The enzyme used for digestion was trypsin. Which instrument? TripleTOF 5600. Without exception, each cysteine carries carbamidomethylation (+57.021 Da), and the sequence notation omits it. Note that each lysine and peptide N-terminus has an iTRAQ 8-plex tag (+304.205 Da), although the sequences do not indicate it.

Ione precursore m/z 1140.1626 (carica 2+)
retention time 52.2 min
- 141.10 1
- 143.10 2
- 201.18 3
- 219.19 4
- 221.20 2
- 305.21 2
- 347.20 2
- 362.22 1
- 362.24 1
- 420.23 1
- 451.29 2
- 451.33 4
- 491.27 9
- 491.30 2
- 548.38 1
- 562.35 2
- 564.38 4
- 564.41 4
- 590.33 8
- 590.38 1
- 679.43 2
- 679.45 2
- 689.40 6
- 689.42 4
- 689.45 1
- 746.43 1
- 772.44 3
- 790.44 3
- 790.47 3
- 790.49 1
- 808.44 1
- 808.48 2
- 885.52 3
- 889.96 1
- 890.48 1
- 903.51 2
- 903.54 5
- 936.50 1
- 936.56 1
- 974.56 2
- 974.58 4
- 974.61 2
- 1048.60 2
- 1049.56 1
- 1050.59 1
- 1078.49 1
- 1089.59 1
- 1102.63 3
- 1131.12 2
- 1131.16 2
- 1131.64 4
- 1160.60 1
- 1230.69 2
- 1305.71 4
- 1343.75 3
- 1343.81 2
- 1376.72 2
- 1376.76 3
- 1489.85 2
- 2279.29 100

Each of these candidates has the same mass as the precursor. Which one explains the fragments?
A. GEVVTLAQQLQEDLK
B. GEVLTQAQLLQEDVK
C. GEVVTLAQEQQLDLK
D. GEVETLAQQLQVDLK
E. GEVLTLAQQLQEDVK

(A)

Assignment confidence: 0.99
Assigned peaks: 451.33 y1; 564.41 y2; 679.43 y3; 808.48 y4; 1305.71 y8; 1376.76 y9; 1489.85 y10; 362.24 b1; 491.27 b2; 590.33 b3; 689.42 b4; 790.47 b5; 903.54 b6; 974.58 b7; 1102.63 b8; 1230.69 b9; 772.44 b5-H2O; 885.52 b6-H2O; 562.35 a3; 1131.16 p-H2O^2+; 1131.64 p-NH3^2+; 2279.29 p; 305.21 whole tag